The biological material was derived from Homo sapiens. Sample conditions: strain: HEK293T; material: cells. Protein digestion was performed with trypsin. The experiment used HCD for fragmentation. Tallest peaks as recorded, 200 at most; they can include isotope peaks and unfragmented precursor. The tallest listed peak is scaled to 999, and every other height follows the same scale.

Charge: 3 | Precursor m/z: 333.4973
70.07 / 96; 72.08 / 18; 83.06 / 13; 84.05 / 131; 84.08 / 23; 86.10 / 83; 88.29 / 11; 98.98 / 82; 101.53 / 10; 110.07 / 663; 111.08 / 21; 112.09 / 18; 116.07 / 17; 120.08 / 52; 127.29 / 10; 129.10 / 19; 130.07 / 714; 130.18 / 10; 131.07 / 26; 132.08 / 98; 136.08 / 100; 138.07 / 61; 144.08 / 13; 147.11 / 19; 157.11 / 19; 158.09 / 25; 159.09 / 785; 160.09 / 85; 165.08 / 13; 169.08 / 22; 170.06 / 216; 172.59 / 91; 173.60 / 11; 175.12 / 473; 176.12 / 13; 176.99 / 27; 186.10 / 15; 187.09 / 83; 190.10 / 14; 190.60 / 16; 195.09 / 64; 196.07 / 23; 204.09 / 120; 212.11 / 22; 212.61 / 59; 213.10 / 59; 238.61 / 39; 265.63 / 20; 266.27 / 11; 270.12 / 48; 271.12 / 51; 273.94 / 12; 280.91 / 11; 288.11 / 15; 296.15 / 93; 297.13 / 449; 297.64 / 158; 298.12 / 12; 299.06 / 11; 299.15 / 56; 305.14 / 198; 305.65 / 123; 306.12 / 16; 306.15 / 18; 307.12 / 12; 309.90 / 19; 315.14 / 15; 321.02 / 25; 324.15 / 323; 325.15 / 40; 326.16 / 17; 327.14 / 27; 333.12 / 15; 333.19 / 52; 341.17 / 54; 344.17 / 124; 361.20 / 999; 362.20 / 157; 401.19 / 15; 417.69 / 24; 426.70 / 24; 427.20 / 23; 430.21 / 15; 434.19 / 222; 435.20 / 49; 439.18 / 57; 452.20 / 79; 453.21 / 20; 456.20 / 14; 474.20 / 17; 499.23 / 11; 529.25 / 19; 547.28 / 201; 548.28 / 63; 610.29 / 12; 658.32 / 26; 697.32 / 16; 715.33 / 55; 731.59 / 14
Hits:
1. HWQWWR, probability 80%
Measured neutral mass: 997.470 Da
Ions assigned: 361.20 = y2 | 159.09 = immonium W | 110.07 = immonium H | 175.12 = y1 | 324.15 = b2 | 434.19 = b3-H2O | 547.28 = y3 | 362.20 = y2 isotope | 84.05 = immonium Q-NH3 | 344.17 = y2-NH3 | 296.15 = a2 | 172.59 = y2-NH3++ | 160.09 = immonium W isotope | 452.20 = b3 | 548.28 = y3 isotope | 435.20 = b3-H2O isotope | 325.15 = b2 isotope | 658.32 = y4-NH3 | 158.09 = y1-NH3 | 111.08 = immonium H isotope | 265.63 = y3-NH3++ | 453.21 = b3 isotope | 157.11 = y1-H2O | 112.09 = immonium R-NH3 | 176.12 = y1 isotope